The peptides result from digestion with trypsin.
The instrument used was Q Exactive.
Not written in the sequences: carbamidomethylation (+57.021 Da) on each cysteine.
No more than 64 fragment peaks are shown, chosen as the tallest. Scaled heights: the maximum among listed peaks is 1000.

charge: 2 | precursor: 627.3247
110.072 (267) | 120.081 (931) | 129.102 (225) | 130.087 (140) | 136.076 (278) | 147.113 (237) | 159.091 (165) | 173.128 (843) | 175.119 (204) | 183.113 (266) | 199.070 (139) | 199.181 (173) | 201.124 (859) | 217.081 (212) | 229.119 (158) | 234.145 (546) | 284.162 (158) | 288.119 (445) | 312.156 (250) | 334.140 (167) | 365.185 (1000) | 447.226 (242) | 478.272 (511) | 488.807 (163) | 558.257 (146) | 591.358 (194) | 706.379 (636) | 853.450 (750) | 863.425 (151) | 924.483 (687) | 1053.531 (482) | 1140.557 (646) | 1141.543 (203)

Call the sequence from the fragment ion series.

The neutral mass of the precursor (m/z 627.3247, 2+) is 1252.635 Da.

y series, C-terminal residue first, counted from water plus a proton (19.018):
y1 147.113: +128.095 = K
y2 234.145: +87.032 = S
y3 365.185: +131.040 = M
y4 478.272: +113.087 = L/I
y5 591.358: +113.086 = L/I
y6 706.379: +115.021 = D
y7 853.450: +147.071 = F
y8 924.483: +71.033 = A
y9 1053.531: +129.048 = E
y10 1140.557: +87.026 = S
Last y -> MH+ (whole peptide): 113.09 = L/I

Match = LSEAFDLLMSK, mass (calc.) = 1252.637 Da. The masses do not tell L from I, so that choice is not read from the ladders.

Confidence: high
Assigned peaks: 120.081: Imm-F | 129.102: y1-H2O | 130.087: y1-NH3 | 147.113: y1 | 173.128: a2 | 183.113: b2-H2O | 199.070: internal SE-H2O | 201.124: b2 | 217.081: internal SE | 229.119: internal DL | 234.145: y2 | 288.119: internal SEA | 312.156: b3-H2O | 334.140: internal AFD | 365.185: y3 | 447.226: internal AFDL | 478.272: y4 | 591.358: y5 | 706.379: y6 | 853.450: y7 | 924.483: y8 | 1053.531: y9 | 1140.557: y10